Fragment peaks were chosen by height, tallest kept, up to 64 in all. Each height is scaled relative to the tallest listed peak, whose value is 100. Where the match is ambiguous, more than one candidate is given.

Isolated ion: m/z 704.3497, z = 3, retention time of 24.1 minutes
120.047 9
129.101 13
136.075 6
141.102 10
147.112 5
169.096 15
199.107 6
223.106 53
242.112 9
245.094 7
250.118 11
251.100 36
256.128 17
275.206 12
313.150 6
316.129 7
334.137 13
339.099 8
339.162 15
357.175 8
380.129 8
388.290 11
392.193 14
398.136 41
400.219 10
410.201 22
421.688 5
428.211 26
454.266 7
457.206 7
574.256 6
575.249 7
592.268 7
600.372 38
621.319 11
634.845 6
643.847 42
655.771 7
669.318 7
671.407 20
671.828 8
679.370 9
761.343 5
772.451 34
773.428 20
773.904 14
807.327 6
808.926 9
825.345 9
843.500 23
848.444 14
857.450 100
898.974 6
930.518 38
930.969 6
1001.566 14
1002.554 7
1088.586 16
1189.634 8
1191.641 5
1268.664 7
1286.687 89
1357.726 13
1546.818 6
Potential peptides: {"SYM[Oxidation]PASTAPTSASATAPDLKK": "99%"}
Mods: oxidation on M3
Elemental formula: C90H147N23O33S
Backbone bonds with an ion: 16 of 20
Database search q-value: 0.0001
Organism: Caenorhabditis elegans
Observed mass: 2110.027 Da
Order not fixed by the main ion series: S1-Y2, A5-T7, P17-D18
Peak labels:
129.101: y1-H2O
136.075: Y immonium
141.102: internal PA-CO
147.112: y1
169.096: internal PA
199.107: internal PT
223.106: a2
245.094: internal M[Oxidation]P
251.100: b2
256.128: internal PAS
275.206: y2
316.129: internal M[Oxidation]PA
334.137: b3-CH4SO
357.175: internal PAST
380.129: b3-H2O
388.290: y3
398.136: b3
428.211: internal PASTA
454.266: internal PDLK
600.372: y5
634.845: y13-H2O^2
643.847: y13^2
671.407: y6
679.370: y14^2
761.343: b8-CH4SO
772.451: y7
807.327: b8-H2O
808.926: y17^2
825.345: b8
843.500: y8
848.444: y18-H2O^2
857.450: y18^2
898.974: y19-CH4SO^2
930.518: y9
930.969: y19^2
1001.566: y10
1088.586: y11
1189.634: y12
1268.664: y13-H2O
1286.687: y13
1357.726: y14

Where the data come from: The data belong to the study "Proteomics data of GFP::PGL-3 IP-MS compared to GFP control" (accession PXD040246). This one is from Caenorhabditis elegans. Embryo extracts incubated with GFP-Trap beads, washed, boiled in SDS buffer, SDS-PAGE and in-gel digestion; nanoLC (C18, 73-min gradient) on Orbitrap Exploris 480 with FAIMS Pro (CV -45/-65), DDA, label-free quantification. Sample conditions: material: embryos; treatment: heat stress (26 °C); extract: GFP-Trap immunoprecipitation. Enzyme used for proteolysis: trypsin. Fragmentation: HCD; instrument: Orbitrap Exploris 480.